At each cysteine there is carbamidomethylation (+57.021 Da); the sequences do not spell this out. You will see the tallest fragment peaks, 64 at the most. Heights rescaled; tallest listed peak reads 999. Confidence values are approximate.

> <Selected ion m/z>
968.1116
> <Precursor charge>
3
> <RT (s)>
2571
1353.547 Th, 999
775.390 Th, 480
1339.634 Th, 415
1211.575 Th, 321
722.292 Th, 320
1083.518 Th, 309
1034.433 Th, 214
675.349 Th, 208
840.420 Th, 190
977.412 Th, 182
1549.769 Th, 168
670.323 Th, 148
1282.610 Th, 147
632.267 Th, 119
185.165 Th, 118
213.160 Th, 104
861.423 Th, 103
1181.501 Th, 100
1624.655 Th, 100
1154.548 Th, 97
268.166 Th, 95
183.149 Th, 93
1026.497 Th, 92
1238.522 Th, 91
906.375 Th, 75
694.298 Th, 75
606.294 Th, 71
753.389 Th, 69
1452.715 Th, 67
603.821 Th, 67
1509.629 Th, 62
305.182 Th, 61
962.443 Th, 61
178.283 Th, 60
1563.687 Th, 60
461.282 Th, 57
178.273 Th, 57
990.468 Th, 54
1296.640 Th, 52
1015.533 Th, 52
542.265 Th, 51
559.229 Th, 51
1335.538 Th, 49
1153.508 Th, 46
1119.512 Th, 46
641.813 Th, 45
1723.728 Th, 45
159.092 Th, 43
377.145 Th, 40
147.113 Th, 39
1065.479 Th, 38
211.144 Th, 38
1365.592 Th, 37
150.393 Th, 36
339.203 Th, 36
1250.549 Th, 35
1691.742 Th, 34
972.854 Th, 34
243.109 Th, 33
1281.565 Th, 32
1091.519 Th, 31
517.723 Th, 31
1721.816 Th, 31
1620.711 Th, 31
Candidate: (ac)-MDRNYPSAGFGDPLGAGAGWSYERSAK
Confidence: very high, 99%
PTMs: acetylation on the N-terminus
Chemical formula: C127H184N36O41S
Monoisotopic mass: 2901.3140 Da
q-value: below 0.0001
Labelled peaks: b12 = 1353.547, y15²⁺ = 775.390, y13 = 1339.634, y11 = 1211.575, b5 = 722.292, y9 = 1083.518, b9 = 1034.433, y7 = 840.420, b8 = 977.412, y15 = 1549.769, y13²⁺ = 670.323, y12 = 1282.610, y17²⁺ = 861.423, b10 = 1181.501, y10 = 1154.548, PLG internal = 268.166, PL-CO internal = 183.149, y8 = 1026.497, b11 = 1238.522, b7 = 906.375, a5 = 694.298, y11²⁺ = 606.294, y6 = 753.389, y14 = 1452.715, y3 = 305.182, prec-NH3³⁺ = 962.443, b14 = 1563.687, y4 = 461.282, y20-NH3²⁺ = 990.468, y9²⁺ = 542.265, b4 = 559.229, b12-H2O = 1335.538, a10 = 1153.508, y12²⁺ = 641.813, imm(W) = 159.092, GFGD internal = 377.145, y1 = 147.113, PL internal = 211.144, PLGA internal = 339.203, b16 = 1691.742, b9²⁺ = 517.723, y17 = 1721.816, b15 = 1620.711
Further peaks fit a co-eluting peptide: VIVDGSDMEEWPCIASK, 2+, precursor 968.45. Ions: b2 = 213.160, y6 = 675.349, y9 = 1119.512, y10 = 1250.549, y13 = 1509.629, y14 = 1624.655, y15 = 1723.728

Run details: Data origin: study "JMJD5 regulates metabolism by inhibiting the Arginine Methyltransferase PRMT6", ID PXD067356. The study's record names Homo sapiens and Mus musculus. Sample details: genotype: JMJD5 catalytically dead mutant. The peptides result from digestion with trypsin. The mass spectrometer used was Orbitrap Fusion Lumos, with HCD as the fragmentation method.